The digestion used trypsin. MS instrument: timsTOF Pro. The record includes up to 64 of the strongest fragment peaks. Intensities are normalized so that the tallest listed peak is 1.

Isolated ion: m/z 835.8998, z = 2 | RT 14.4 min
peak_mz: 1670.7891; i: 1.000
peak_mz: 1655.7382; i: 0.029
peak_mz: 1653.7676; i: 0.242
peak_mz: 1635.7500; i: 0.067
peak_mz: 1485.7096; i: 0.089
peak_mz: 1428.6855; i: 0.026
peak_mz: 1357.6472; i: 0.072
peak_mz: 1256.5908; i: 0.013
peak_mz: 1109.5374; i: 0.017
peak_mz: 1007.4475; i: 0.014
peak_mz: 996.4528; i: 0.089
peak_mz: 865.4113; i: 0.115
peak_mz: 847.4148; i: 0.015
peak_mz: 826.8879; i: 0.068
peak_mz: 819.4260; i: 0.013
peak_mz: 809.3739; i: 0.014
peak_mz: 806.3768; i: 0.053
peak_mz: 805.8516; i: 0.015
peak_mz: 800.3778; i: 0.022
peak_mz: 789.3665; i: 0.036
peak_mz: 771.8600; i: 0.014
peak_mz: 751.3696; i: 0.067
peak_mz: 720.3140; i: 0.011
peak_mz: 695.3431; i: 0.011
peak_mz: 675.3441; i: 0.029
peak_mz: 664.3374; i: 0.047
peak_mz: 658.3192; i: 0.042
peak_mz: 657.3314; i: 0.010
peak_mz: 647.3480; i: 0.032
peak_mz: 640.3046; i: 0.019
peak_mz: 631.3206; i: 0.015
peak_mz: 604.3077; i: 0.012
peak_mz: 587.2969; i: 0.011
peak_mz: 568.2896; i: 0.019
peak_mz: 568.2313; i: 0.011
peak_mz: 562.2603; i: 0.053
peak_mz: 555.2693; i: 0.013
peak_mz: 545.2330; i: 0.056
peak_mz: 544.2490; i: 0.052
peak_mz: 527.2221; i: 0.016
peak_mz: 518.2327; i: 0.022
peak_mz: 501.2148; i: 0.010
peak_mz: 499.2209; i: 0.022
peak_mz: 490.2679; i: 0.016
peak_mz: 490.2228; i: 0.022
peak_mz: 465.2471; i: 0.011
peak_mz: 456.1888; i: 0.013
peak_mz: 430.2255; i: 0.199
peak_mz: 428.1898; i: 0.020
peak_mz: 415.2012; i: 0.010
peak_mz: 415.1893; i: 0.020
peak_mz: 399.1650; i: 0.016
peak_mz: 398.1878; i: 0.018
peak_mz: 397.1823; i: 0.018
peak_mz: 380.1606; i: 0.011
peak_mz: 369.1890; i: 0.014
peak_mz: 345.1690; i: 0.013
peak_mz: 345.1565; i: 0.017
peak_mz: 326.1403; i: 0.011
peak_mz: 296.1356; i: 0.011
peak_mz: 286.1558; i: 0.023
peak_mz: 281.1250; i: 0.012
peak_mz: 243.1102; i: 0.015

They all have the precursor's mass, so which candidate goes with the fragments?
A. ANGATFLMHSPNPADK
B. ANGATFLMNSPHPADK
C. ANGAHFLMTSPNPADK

ANGATFLMNSPHPADK, listed as B. Number of matched b and y ions: 15 for A, 18 for B and 7 for C.

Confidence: very high
Peak labels: 430.2255 = y4, 664.3374 = y6, 751.3696 = y7, 865.4113 = y8, 996.4528 = y9, 1109.5374 = y10, 555.2693 = y10^2, 1256.5908 = y11, 1357.6472 = y12, 1428.6855 = y13, 1485.7096 = y14, 800.3778 = y15^2, 243.1102 = b3, 415.1893 = b5, 562.2603 = b6, 675.3441 = b7, 806.3768 = b8, 1007.4475 = b10, 847.4148 = y8-18, 490.2228 = y9-17^2, 296.1356 = b4-18, 397.1823 = b5-18, 544.2490 = b6-18, 545.2330 = b6-17, 657.3314 = b7-18, 658.3192 = b7-17, 789.3665 = b8-17, 647.3480 = a7, 826.8879 = prec-18^2, 1670.7891 = prec, 518.2327 = int(PHPAD)